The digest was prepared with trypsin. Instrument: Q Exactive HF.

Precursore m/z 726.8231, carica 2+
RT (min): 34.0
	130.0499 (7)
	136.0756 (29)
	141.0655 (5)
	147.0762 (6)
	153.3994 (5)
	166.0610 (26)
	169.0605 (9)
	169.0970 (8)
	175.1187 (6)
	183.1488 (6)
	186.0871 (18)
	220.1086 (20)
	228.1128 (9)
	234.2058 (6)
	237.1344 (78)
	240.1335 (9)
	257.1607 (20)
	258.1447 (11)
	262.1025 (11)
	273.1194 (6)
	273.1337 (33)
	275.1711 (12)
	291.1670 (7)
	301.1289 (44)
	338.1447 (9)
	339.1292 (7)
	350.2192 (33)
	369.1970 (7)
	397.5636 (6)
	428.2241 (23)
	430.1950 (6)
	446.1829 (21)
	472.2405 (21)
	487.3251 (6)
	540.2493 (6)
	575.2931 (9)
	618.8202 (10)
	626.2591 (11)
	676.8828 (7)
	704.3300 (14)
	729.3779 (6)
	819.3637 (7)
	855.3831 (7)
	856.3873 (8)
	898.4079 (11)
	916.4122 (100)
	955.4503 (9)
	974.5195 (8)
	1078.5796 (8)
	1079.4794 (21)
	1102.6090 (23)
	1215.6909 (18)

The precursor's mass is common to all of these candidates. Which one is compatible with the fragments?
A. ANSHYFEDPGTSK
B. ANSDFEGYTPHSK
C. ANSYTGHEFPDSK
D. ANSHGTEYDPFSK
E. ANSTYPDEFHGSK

E, peptide ANSTYPDEFHGSK.

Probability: 0.99
Fragment assignments: 291.1670 y3 | 428.2241 y4 | 575.2931 y5 | 704.3300 y6 | 819.3637 y7 | 916.4122 y8 | 1079.4794 y9 | 540.2493 y9^2+ | 186.0871 b2 | 273.1194 b3 | 898.4079 y8-H2O | 169.0605 b2-NH3 | 626.2591 int(PDEFH) | 136.0756 immonium Y
Likely also present: VHLKEQTELVQK, charge 2, m/z 726.41; its peaks: 237.1344 b2 | 275.1711 y2 | 350.2192 b3 | 487.3251 y4 | 974.5195 y8 | 1102.6090 y9 | 1215.6909 y10